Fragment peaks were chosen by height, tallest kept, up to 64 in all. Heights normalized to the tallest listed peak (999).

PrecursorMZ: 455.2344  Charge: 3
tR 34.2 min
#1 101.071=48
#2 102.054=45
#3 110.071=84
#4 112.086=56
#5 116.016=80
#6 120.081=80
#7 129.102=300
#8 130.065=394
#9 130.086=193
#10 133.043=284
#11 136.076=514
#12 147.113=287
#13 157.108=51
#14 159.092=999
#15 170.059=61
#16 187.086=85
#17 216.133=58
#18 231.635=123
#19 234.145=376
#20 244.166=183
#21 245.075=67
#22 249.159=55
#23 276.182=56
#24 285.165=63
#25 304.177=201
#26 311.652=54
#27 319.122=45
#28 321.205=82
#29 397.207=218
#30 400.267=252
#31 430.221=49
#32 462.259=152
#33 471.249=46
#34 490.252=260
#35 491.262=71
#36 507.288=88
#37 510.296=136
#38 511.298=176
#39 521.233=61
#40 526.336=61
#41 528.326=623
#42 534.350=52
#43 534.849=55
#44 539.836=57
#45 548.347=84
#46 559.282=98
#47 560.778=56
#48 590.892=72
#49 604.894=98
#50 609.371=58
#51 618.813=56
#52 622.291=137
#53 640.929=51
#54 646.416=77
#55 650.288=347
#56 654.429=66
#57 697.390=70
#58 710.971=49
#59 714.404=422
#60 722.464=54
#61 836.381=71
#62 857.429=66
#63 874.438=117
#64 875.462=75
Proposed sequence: RFWC(cam)WQRPK 99%
Modified residues: carbamidomethylation on C4
Elemental formula: C64H90N20O12S
Error: +3.4 ppm
Matched intensity: 56%
Protein: Gasdermin-E (GSDME, O60443)
Observed mass: 1362.681 Da
Order not shown by the fragments: R1-F2
Assignments:
101.07  Imm-Q
112.09  Imm-R-NH3
120.08  Imm-F
129.10  y1-H2O
130.09  y1-NH3
133.04  Imm-C(cam)
147.11  y1
159.09  Imm-W
244.17  y2
276.18  a2
285.17  internal-QR
304.18  b2
400.27  y3
462.26  a3
471.25  internal-WQR
490.25  b3
511.30  y4-NH3
528.33  y4
622.29  a4
650.29  b4
714.40  y5
874.44  y6

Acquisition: Species sampled: Homo sapiens. Enzymatic digestion was performed using trypsin. These are HCD spectra.